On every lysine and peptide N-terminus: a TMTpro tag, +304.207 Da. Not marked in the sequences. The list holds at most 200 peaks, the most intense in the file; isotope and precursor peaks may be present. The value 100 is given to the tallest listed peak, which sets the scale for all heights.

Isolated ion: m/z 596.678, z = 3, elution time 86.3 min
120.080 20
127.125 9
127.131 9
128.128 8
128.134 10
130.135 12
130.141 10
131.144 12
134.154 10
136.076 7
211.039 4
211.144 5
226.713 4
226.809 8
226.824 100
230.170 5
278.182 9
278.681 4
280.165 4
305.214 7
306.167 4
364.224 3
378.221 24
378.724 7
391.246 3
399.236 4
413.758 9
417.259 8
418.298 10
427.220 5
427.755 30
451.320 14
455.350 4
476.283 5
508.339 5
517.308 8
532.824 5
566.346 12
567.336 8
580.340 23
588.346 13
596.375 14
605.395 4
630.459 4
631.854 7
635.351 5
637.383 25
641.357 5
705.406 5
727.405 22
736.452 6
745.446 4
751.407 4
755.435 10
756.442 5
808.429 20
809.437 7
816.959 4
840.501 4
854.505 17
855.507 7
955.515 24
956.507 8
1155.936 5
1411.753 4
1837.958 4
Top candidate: FGAFLDPVADK (confident, 99%)
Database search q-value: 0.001
Neutral mass: 1787.012 Da
Residues whose order the peaks leave open: F1-A3
Identified fragments:
m/z 451.320: y1
m/z 566.346: y2
m/z 637.383: y3
m/z 736.452: y4
m/z 417.259: y5++
m/z 580.340: b3
m/z 727.405: b4
m/z 840.501: b5
m/z 955.515: b6
m/z 631.854: y9-NH3++
m/z 120.080: imm F
m/z 305.214: intact tag
m/z 127.125: reporter ion
m/z 127.131: reporter ion
m/z 128.128: reporter ion
m/z 128.134: reporter ion
m/z 130.135: reporter ion
m/z 130.141: reporter ion
m/z 131.144: reporter ion
m/z 134.154: reporter ion

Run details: Proteins were digested with trypsin. Which instrument? Orbitrap Fusion Lumos.